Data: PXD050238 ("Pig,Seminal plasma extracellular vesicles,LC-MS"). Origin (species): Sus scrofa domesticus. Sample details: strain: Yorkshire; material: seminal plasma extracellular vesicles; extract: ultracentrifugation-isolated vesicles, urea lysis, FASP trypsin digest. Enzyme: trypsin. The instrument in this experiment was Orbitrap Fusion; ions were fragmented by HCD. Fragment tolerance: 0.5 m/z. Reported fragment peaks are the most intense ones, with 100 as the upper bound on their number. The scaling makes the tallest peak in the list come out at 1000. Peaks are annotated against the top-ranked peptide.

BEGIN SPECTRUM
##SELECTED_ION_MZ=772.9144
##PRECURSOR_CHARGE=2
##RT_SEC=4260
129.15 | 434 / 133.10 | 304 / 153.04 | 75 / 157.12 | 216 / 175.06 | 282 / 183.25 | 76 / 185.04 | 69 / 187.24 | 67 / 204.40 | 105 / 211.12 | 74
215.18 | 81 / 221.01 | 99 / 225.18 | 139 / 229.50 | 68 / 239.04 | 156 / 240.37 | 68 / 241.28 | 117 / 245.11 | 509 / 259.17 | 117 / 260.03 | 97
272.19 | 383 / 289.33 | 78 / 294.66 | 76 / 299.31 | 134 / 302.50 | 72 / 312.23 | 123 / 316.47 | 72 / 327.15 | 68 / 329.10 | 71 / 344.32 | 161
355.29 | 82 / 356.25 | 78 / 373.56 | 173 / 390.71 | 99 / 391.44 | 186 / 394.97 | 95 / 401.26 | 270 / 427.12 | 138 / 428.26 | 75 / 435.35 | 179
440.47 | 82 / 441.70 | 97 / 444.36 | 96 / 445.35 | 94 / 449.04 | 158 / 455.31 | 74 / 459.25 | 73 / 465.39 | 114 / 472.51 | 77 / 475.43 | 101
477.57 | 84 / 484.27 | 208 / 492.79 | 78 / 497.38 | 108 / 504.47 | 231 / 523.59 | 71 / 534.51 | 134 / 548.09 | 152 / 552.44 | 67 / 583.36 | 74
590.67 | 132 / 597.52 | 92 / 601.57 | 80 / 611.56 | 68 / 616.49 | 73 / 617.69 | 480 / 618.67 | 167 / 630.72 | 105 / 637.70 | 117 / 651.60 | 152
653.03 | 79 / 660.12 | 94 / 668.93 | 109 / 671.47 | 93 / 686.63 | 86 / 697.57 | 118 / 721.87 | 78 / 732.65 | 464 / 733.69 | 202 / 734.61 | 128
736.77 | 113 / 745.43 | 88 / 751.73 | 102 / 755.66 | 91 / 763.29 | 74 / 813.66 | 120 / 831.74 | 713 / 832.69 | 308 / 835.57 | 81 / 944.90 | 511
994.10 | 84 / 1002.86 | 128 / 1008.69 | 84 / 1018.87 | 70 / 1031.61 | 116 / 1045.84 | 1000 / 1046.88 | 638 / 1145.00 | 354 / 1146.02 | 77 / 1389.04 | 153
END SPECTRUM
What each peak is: y3 (391.44), y4 (504.47), y5 (617.69), y6 (732.65), y7 (831.74), y8 (944.90), y9 (1045.84), y9(2+) (523.59), y10 (1145.00), y11(2+) (637.70), y12 (1389.04), b3 (272.19), b4 (401.26), b6 (601.57), b8 (813.66), b6-H2O (583.36), a2 (129.15), a5 (472.51), y5+i (618.67), y6+i (733.69), y7+i (832.69), y9+i (1046.88), y10+i (1146.02)
Proposed sequence: GVDEVTIVN(+0.98)ILTN(+0.98)R
Est. probability: 0.98
Mods: deamidation on N9 and deamidation on N13; Calculated mass: 1543.8094 Da; Error: +3.2 ppm; Share of listed intensity explained: 45%; Backbone bonds with an ion: 10 of 13; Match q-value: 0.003; Measured neutral mass: 1543.814 Da; Order not fixed by the main ion series: G1-V2, T12-R14